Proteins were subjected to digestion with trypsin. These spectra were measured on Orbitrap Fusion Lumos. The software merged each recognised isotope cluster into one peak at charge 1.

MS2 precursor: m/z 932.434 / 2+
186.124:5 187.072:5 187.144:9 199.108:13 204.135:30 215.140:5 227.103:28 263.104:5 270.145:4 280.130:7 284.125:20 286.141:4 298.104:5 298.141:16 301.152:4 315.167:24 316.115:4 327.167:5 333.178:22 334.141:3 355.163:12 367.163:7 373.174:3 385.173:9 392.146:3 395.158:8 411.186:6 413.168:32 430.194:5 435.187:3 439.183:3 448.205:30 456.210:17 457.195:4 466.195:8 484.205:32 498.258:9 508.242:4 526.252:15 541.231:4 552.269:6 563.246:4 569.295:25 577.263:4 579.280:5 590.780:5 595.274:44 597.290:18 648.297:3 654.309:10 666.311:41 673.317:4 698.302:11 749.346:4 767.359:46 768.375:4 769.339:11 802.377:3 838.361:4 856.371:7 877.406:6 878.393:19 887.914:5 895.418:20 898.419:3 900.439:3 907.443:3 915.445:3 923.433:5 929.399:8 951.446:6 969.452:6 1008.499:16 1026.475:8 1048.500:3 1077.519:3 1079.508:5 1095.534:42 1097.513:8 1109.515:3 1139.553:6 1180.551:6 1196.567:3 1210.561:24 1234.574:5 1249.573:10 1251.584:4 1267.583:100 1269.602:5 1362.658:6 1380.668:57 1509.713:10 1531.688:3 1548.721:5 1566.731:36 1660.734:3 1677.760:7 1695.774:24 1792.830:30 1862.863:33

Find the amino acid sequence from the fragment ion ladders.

Converting the precursor at m/z 932.434 (2+) to neutral mass gives 1862.853 Da.

y ladder (C-terminus first), start = water + proton (19.018):
y2 204.135: +185.117 = a gap that may be G + K (this step gives no order)
y3 333.178: +129.043 = E
y4 448.205: +115.027 = D
y5 595.274: +147.069 = F
y6 666.311: +71.037 = A
y7 767.359: +101.048 = T
y8 895.418: +128.059 = Q
y9 1008.499: +113.081 = L/I
y10 1095.534: +87.035 = S
y11 1210.561: +115.027 = D
y12 1267.583: +57.022 = G
y13 1380.668: +113.085 = L/I
y14 1509.713: +129.045 = E
y15 1566.731: +57.018 = G
y16 1695.774: +129.043 = E
y17 1792.830: +97.056 = P
Gap between the last y ion and the whole peptide (MH+): 71.03 = A

b series, read from the N-terminus, beginning at a proton (1.007):
b? 298.141: +297.134 = an unresolved gap
b? 355.163: +57.022 = G
b? 484.205: +129.042 = E
b? 597.290: +113.085 = L/I
b? 654.309: +57.019 = G
b? 769.339: +115.030 = D
b? 856.371: +87.032 = S
b? 969.452: +113.081 = L/I
b? 1097.513: +128.061 = Q
b? 1269.602: +172.089 = a gap that may be A + T (this step gives no order)
b? 1531.688: +262.086 = a gap that may be D + F, or M + M (this step gives no order)
b? 1660.734: +129.046 = E
MH+ - H2O - last b ion: 185.12 = a gap that may be G + K (this step gives no order)

What the steps support is APEGELGDSLQTAFDE<185.117>; they leave the rest open. Any L could be I.

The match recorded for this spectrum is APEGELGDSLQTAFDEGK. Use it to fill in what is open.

The gap of 185.117 is GK, calculated 185.116.
The peptide's calculated mass is 1862.853 Da.

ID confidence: almost certain
Interpreted peaks:
  1267.583 y12
  1380.668 y13
  767.359 y7
  595.274 y5
  1095.534 y10
  666.311 y6
  1566.731 y15
  484.205 b5
  413.168 int PEGE
  1792.830 y17
  448.205 y4
  204.135 y2
  227.103 int PE
  569.295 a6
  1210.561 y11
  315.167 y3-H2O
  1695.774 y16
  333.178 y3
  895.418 y8
  284.125 int PEG
  878.393 y8-NH3
  597.290 b6
  456.210 a5
  1008.499 y9
  298.141 b3
  526.252 int PEGEL
  199.108 int PE-CO
  355.163 b4
  769.339 b8
  654.309 b7
  1249.573 y12-H2O
  1509.713 y14
  1097.513 b11
  466.195 b5-H2O
  1677.760 y16-H2O
  856.371 b9
  280.130 b3-H2O
  969.452 b10
  1362.658 y13-H2O
  877.406 y8-H2O
  1180.551 b12-H2O
  951.446 b10-H2O
  887.914 y17-H2O 2+
  186.124 y2-H2O
  187.072 int EG
  1079.508 b11-H2O
  298.104 int EGE-H2O
  923.433 precursor-H2O 2+
  263.104 int FD
  430.194 y4-H2O
  1548.721 y15-H2O
  1269.602 b13
  579.280 b6-H2O
  327.167 a4
  749.346 y7-H2O
  577.263 y5-H2O
  301.152 int QTA
  838.361 b9-H2O
  316.115 int EGE
  270.145 a3
  1251.584 b13-H2O
  286.141 int LGD
  1531.688 b15
  435.187 int TAFD
  648.297 y6-H2O
  1077.519 y10-H2O
  334.141 int AFD
  373.174 int LGDS
  392.146 int FDE
  1660.734 b16